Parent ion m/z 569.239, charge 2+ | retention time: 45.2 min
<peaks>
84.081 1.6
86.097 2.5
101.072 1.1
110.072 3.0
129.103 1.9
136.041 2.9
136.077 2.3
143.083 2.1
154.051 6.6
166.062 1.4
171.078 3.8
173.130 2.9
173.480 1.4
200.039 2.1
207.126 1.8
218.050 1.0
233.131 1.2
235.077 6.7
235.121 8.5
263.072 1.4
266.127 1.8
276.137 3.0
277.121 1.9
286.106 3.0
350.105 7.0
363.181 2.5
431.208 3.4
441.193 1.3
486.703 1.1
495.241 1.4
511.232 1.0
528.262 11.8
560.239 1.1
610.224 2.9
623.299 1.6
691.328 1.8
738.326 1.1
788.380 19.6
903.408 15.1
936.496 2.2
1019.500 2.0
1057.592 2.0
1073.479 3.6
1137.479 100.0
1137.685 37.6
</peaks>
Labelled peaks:
y3: 431.21
y4: 528.26
y5: 691.33
y6: 788.38
y7: 903.41
b2: 235.08
b3: 350.11
b5: 610.22
b8²⁺: 486.70
y2-H2O: 276.14
y2-NH3: 277.12
y4-NH3: 511.23
b2-CH4SO: 171.08
b3-CH4SO: 286.11
p-H2O²⁺: 560.24
p: 1137.48
int PHQ: 363.18
int PYPH: 495.24
int PYPHQ: 623.30
Q immonium: 101.07
H immonium: 110.07
Y immonium: 136.08
Possible sequences: {"SM[+15.9949]DPYPHQF": 0.99}
Calculated mass: 1136.4597 Da | Explained intensity: 68% | Backbone bonds with an ion: 6 of 8 | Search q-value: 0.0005 | Protein match: E3 ubiquitin-protein ligase HUWE1 (HUWE1, Q7Z6Z7) | Protein positions: 374-382 | Protein's organism: Homo sapiens | Order not shown by the fragments: S1-M2, H7-Q8

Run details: Species of origin: Homo sapiens. The workflow contained no protease digestion step. The mass spectrometer was Orbitrap Fusion.